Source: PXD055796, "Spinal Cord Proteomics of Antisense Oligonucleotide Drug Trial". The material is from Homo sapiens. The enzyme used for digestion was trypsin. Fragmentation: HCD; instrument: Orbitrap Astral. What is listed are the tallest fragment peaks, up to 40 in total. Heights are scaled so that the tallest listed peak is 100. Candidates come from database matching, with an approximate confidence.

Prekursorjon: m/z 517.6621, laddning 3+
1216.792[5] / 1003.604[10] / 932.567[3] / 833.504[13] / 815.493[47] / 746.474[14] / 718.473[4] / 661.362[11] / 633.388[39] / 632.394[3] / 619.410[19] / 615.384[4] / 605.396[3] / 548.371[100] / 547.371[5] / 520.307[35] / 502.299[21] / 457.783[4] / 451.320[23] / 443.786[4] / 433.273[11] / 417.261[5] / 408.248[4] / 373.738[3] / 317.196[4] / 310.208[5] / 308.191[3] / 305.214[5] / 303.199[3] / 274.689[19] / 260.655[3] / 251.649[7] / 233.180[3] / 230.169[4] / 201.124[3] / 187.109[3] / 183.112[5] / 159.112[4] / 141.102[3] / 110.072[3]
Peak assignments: y1 +K(+304.21) at 451.32 | y2 +P at 548.37 | y2^2+ at 274.69 | y3 +A at 619.41 | y3^2+ at 310.21 | y4 +V at 718.47 | b1 +(+304.21)-Q at 433.27 | b2 +S at 520.31 | b3 +L at 633.39 | b4 +L at 746.47 | b5 +S at 833.50 | b6 +V at 932.57 | b7 +A at 1003.60 | b2-H2O at 502.30 | b3-H2O at 615.38 | b5-H2O at 815.49 | a3 at 605.40 | internal SV-CO at 159.11 | internal SL-H2O at 183.11 | internal SV at 187.11 | internal SL at 201.12 | cleaved tag at 305.21
Candidate: (+304.21)-QSLLSVAPK(+304.21) (confidence 99%)
Modifications: a TMTpro tag on the N-terminus and a TMTpro tag on K9 | Elemental formula: C58[13C]14H125N13[15N]4O19 | Precursor error: -2.8 ppm | Explained intensity: 83% | Bond coverage: 8 of 8 | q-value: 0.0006 | Protein match: 4-aminobutyrate aminotransferase, mitochondrial (ABAT, P80404) | Location: 145-153 | Protein's organism: Homo sapiens | Measured neutral mass: 1549.964 Da